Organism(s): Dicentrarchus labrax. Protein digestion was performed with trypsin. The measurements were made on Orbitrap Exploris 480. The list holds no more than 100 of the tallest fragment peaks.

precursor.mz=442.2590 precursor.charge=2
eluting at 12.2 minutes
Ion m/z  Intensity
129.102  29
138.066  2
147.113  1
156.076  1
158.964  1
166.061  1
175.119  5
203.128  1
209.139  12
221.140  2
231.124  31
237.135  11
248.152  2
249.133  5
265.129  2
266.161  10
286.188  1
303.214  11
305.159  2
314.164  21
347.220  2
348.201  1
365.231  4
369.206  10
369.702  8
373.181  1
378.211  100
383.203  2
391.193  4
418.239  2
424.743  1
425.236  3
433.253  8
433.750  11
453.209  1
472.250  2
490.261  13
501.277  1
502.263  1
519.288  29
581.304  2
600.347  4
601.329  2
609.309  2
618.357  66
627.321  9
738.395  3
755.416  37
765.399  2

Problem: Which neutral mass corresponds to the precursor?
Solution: 882.503 Da, the result of (m/z minus 1.00728) times 2.

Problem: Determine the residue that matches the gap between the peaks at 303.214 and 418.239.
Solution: Observed 115.025, residue mass 115.027, matched to aspartate (D).

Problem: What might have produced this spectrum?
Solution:
* KHVTDRK: confident, 99%

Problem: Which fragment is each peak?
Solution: 129.10 -> y1-H2O | 147.11 -> y1 | 209.14 -> int HV-CO | 237.14 -> int HV | 248.15 -> b2-H2O | 249.13 -> b2-NH3 | 266.16 -> b2 | 286.19 -> y2-NH3 | 303.21 -> y2 | 347.22 -> b3-H2O | 348.20 -> b3-NH3 | 365.23 -> b3 | 369.21 -> b6^2+ | 369.70 -> y6-NH3^2+ | 373.18 -> int TDR | 378.21 -> y6^2+ | 418.24 -> y3 | 433.25 -> p-H2O^2+ | 433.75 -> p-NH3^2+ | 453.21 -> int HVTD | 472.25 -> int VTDR | 501.28 -> y4-H2O | 502.26 -> y4-NH3 | 519.29 -> y4 | 581.30 -> b5 | 600.35 -> y5-H2O | 601.33 -> y5-NH3 | 618.36 -> y5 | 738.40 -> y6-NH3 | 755.42 -> y6

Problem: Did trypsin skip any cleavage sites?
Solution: missed=2; after K1 and R6.

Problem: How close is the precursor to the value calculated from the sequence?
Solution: That is an error of -0.1 ppm, since the calculated m/z is 442.2591.